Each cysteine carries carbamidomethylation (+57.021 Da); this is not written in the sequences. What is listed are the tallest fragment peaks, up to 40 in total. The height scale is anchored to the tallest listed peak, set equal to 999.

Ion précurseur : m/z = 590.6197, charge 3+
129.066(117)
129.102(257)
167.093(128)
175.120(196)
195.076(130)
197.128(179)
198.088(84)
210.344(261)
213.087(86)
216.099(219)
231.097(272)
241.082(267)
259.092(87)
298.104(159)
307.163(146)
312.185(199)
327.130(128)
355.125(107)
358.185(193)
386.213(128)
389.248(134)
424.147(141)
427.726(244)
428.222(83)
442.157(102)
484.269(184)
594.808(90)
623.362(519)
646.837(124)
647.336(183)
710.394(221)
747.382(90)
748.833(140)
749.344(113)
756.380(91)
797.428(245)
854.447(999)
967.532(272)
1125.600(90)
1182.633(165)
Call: EEGGSQGGTLGSSPHTIR, confident
Modified residues: none
Molecular formula: C71H116N24O29
Monoisotopic mass: 1768.8340 Da
Bond coverage: 9 of 17
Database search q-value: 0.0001
Labelled peaks:
129.066(117) [none]
129.102(257) [none]
167.093(128) [none]
175.120(196) [y1]
195.076(130) [none]
197.128(179) [none]
198.088(84) [int(SQ-H2O)]
210.344(261) [none]
213.087(86) [none]
216.099(219) [int(SQ)]
231.097(272) [a2]
241.082(267) [b2-H2O]
259.092(87) [b2]
298.104(159) [b3-H2O]
307.163(146) [none]
312.185(199) [y5^2]
327.130(128) [none]
355.125(107) [b4-H2O]
358.185(193) [none]
386.213(128) [none]
389.248(134) [y3]
424.147(141) [none]
427.726(244) [y8^2]
428.222(83) [none]
442.157(102) [b5-H2O]
484.269(184) [y9^2]
594.808(90) [none]
623.362(519) [y5]
646.837(124) [y13-H2O^2]
647.336(183) [y13-NH3^2]
710.394(221) [y6]
747.382(90) [y16-H2O^2]
748.833(140) [none]
749.344(113) [none]
756.380(91) [y16^2]
797.428(245) [y7]
854.447(999) [y8]
967.532(272) [y9]
1125.600(90) [y11]
1182.633(165) [none]

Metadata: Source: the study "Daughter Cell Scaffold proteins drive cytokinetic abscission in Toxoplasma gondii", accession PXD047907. This one is from Toxoplasma gondii GT1. The study characterises Daughter Cell Scaffold proteins (DCS1, DCS2, PP2A-B2/DCS3) needed for cytokinetic abscission in Toxoplasma gondii tachyzoites. HA-tagged auxin-degradable strains and the parental Tir1 strain were used in anti-HA co-immunoprecipitations, with input and bound fractions analysed by mass spectrometry to find interacting partners. The sample: material: tachyzoites. Digestion: trypsin. Instrument: Q Exactive.